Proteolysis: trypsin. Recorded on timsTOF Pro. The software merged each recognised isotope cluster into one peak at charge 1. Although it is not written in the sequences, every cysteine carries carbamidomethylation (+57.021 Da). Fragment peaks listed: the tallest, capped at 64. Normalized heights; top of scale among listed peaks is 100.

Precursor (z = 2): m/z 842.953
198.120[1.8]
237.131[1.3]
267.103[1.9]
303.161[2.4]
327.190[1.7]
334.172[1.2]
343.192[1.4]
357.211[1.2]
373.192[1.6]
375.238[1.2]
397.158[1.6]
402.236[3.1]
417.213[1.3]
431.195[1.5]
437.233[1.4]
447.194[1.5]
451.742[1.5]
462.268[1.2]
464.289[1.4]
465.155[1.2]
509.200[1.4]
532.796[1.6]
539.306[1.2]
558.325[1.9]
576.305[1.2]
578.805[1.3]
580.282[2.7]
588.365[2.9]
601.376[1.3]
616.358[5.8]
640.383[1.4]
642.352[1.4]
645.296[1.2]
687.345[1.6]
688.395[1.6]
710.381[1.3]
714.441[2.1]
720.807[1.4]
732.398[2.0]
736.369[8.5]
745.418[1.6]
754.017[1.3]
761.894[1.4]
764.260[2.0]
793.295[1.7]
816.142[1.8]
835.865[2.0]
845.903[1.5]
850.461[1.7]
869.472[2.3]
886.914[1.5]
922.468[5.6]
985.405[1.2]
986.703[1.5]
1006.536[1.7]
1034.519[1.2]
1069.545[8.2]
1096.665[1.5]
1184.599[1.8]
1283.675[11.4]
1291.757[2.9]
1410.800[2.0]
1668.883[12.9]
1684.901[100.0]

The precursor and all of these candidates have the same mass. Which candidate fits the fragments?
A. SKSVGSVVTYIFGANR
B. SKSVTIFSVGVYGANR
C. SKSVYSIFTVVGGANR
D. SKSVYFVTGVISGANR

B

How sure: 0.99
Marked peaks:
198.120  b2-H2O
303.161  b3
334.172  internal FSV
402.236  b4
417.213  y4
580.282  y5
588.365  a6
616.358  b6
642.352  y12^2
736.369  y7
745.418  b7-H2O
850.461  b8
922.468  y9
1006.536  b10
1069.545  y10
1283.675  y12
1684.901  p